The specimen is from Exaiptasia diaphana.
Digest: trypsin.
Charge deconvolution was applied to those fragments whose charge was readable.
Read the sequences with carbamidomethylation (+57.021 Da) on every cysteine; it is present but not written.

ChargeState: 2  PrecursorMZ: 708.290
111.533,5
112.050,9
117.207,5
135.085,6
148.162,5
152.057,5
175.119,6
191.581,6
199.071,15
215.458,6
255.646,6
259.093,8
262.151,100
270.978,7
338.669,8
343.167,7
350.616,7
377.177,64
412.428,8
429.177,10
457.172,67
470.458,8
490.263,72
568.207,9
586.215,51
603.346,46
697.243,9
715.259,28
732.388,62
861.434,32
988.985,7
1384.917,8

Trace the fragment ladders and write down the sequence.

The precursor appears at m/z 708.290 with charge 2+; its neutral mass is 1414.565 Da.

Reading from the C-terminal end, the y series starts at water plus a proton (19.018):
y1 175.119: +156.101 = R
y2 262.151: +87.032 = S
y3 377.177: +115.026 = D
y4 490.263: +113.086 = L/I
y5 603.346: +113.083 = L/I
y6 732.388: +129.042 = E
y7 861.434: +129.046 = E
MH+ - last y ion: 554.14 = a gap of unknown composition

From these steps alone: {554.14}EELLDSR. I and L are not distinguished.

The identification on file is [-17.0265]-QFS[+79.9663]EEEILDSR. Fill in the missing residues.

[-17.0265]-QFS[+79.9663]E accounts for the 554.14 gap (calc. 554.141).
The whole peptide comes to 1414.565 Da, against 1414.565 measured.

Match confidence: secure
Fragment assignments:
175.119,y1+ +R
262.151,y2+ +S
377.177,y3+ +D
490.263,y4+ +L
603.346,y5+ +I
732.388,y6+ +E
861.434,y7+ +E
457.172,b4-H3PO4+
586.215,b5-H3PO4+
715.259,b6-H3PO4+
259.093,int. EE